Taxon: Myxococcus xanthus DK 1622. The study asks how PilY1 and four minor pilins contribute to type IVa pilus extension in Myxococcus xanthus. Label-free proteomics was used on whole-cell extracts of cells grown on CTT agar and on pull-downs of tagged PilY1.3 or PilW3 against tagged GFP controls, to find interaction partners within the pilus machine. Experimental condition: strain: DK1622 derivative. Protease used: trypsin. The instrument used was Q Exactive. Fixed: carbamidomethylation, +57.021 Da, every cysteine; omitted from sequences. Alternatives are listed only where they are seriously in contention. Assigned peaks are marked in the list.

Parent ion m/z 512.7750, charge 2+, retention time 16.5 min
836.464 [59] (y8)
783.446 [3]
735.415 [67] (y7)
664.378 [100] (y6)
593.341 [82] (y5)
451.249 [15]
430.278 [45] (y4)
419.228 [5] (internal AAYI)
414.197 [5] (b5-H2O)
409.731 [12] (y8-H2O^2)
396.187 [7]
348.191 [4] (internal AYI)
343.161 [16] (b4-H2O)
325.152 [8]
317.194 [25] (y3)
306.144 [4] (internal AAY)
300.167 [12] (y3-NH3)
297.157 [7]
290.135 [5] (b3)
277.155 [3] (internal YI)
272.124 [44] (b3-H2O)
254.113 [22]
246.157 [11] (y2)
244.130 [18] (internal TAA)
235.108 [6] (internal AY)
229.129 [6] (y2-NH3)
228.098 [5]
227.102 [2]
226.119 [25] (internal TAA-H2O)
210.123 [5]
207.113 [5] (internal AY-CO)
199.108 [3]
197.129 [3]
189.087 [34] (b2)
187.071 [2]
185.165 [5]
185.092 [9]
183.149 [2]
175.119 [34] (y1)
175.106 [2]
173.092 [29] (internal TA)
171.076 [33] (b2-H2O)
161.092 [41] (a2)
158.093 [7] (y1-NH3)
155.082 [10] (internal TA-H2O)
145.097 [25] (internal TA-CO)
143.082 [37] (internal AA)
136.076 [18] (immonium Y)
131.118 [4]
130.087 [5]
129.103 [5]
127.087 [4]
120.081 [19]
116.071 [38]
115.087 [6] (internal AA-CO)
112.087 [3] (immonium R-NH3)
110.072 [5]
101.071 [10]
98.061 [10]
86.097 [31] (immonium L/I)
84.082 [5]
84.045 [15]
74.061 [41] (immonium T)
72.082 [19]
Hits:
#1 STTAAYIAAR (99%)
PTMs: none | Elemental formula: C44H73N13O15 | Calculated mass: 1023.5349 Da | Backbone bonds with an ion: 8 of 9 | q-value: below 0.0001 | Stretches of unproven order: S1-T2